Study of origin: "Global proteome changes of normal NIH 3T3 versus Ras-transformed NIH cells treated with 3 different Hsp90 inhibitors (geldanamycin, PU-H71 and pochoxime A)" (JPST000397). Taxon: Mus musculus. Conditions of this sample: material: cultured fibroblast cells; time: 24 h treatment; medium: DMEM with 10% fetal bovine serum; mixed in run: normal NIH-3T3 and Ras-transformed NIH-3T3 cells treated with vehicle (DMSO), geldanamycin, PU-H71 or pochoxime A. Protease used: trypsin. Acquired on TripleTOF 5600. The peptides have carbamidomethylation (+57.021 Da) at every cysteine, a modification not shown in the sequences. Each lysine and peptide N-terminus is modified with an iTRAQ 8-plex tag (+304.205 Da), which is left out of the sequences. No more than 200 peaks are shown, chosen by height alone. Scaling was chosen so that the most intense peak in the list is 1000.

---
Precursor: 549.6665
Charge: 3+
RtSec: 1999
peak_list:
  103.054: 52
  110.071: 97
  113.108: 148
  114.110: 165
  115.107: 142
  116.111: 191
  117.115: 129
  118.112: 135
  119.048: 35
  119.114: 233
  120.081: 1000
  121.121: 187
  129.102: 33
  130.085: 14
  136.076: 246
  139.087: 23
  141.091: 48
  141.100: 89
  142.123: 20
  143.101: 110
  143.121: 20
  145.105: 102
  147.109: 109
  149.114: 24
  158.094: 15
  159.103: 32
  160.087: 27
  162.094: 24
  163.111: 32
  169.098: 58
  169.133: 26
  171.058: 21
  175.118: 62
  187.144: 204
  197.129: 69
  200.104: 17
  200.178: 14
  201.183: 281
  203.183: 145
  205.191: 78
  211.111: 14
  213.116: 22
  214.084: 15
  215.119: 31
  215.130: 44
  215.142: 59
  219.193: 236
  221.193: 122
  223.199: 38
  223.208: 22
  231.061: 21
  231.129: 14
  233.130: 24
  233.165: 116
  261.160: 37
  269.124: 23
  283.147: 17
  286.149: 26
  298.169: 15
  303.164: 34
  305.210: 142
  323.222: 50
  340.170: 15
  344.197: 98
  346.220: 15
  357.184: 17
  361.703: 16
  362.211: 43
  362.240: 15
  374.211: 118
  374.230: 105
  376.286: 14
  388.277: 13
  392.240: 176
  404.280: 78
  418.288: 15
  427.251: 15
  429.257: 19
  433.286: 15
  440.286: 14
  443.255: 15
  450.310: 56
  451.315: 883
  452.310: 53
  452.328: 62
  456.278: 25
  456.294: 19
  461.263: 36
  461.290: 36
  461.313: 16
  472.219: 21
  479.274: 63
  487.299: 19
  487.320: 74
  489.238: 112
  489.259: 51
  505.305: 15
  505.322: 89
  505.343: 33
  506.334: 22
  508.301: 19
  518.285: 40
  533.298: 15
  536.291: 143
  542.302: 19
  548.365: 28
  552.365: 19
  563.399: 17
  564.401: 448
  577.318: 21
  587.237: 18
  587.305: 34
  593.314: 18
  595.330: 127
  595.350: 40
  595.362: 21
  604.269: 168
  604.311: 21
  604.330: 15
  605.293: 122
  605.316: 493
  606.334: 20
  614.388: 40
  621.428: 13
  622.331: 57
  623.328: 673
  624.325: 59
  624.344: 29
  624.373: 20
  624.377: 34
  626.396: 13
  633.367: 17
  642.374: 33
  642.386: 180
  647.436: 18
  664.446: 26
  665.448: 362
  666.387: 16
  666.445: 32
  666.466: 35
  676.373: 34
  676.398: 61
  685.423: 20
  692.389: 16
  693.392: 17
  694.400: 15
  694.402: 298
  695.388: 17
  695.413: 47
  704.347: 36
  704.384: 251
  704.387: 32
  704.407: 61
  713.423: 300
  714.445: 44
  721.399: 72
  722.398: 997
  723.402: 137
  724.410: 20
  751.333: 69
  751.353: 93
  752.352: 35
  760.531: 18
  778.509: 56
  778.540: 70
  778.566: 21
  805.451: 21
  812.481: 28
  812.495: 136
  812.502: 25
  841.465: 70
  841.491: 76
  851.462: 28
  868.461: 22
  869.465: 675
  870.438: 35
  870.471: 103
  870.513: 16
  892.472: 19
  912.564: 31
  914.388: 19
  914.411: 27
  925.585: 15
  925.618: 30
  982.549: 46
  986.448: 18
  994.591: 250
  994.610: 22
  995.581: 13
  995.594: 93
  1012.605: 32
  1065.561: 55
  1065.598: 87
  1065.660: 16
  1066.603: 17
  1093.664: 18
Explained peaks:
- y1, 451.315
- y2, 564.401
- y3, 665.448
- y4, 778.540
- b1, 392.240
- b2, 479.274
- b3, 536.291
- b4, 623.328
- b5, 722.398
- b6, 869.465
- b7, 982.549
- y3-H2O, 647.436
- y4-H2O, 760.531
- b2-H2O, 461.263
- b3-H2O, 518.285
- b4-H2O, 605.316
- b5-H2O, 704.387
- b6-H2O, 851.462
- b8-H2O, 1065.598
- a3, 508.301
- a4, 595.330
- a5, 694.402
- a6, 841.465
- internal FI-CO, 233.165
- internal FI, 261.160
- intact tag, 305.210
- tag reporter, 113.108
- tag reporter, 114.110
- tag reporter, 115.107
- tag reporter, 116.111
- tag reporter, 117.115
- tag reporter, 118.112
- tag reporter, 119.114
- tag reporter, 121.121
- b4 M+1, 624.325
- y3 M+1, 666.445
- b5 M+1, 723.402
- b5 M+2, 724.410
- b6 M+1, 870.471
- b8-H2O M+1, 1066.603
Interpretation: SSGSVFITLK 0.99
PTMs: only the fixed ones; Elemental formula: C61[13C]14H127N17[15N]2O21; Monoisotopic mass: 1645.9864 Da; Matched intensity: 47%; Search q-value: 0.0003; Protein's organism: Mus musculus